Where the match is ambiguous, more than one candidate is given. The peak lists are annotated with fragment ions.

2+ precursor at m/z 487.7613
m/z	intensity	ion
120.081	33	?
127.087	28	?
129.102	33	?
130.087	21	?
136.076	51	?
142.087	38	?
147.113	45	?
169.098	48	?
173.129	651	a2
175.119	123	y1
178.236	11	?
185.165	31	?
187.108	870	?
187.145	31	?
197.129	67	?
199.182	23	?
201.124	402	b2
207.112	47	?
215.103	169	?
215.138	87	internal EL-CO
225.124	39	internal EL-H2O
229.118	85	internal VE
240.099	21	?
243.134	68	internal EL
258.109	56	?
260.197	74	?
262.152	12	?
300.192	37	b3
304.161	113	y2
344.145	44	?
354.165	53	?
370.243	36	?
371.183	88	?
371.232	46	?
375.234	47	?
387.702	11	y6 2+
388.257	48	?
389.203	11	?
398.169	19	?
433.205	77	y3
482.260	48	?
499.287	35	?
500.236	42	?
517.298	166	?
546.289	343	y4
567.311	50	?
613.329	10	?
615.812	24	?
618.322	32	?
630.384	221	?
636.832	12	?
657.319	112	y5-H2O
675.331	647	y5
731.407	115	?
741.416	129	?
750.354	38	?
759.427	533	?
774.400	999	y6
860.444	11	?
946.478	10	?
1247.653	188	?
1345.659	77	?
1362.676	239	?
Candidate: SLVELEER
Match confidence: fairly high, 90%
Competing matches: DVEIEQLK picked at isotope +1, very low, 5%
Chemical formula: C41H71N11O16
Calculated monoisotopic mass: 973.5080 Da
Error: +0.0 ppm
Backbone bonds with an ion: 6 of 7
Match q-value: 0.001
Residues whose order the peaks leave open: S1-L2

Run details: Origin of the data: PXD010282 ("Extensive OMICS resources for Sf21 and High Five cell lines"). Species listed for the study: Spodoptera frugiperda and Trichoplusia ni. Experimental condition: strain: High Five; material: cells; extract: tryptic peptides, high pH reversed-phase prefractionated; method: MaxQuant Andromeda peak list, HCD FTMS. Proteolytic enzyme: trypsin. Fragments with a clear isotope pattern were recalculated as singly charged ions.